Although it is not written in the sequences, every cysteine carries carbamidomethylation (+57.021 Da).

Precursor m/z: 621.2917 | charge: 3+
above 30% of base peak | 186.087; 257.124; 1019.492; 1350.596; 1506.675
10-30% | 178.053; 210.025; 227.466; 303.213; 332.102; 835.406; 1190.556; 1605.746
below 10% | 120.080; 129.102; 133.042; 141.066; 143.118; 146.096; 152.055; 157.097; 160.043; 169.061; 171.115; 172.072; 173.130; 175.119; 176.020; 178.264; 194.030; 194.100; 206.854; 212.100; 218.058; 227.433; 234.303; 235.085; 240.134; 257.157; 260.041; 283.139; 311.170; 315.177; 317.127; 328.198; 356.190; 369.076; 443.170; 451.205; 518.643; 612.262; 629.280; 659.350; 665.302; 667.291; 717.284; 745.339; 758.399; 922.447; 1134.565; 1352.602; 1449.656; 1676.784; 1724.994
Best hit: ANAVGVCGNPSGLCSDKR
Reliability: firm
Modifications: only the fixed ones
Precursor error: -2.0 ppm
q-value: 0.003
Protein: Eosinophil cationic protein 1 (Ear1, P97426)
Residues: 73-90
Species: Mus musculus
Observed mass: 1860.853 Da
Peptide ends: one end was not made by the enzyme
Stretches of unproven order: A1-N2, G8-N9, G12-L13, C14-D16
Ion assignments: y9 at 1019.492, y14 at 1506.675, y12 at 1350.596, b2 at 186.087, b3 at 257.124, y15 at 1605.746, y11 at 1190.556, y2 at 303.213, y7 at 835.406, int(CGN) at 332.102, y5 at 665.302, y16 at 1676.784, y8 at 922.447, imm C(cam) at 133.042, y13 at 1449.656, b2-NH3 at 169.061, y1 at 175.119, int(VG-CO) at 129.102, a4 at 328.198, int(VG) at 157.097, int(GVC) at 317.127, int(CG) at 218.058, int(NP) at 212.100, b4 at 356.190, int(GN) at 172.072

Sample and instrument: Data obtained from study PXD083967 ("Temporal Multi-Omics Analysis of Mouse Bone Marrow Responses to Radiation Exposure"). The sample was obtained from Mus musculus. The sample: strain: C57BL/6; material: bone marrow; method: proteomics LC-MS/MS, Orbitrap Exploris 240. Proteins were cut into peptides with trypsin.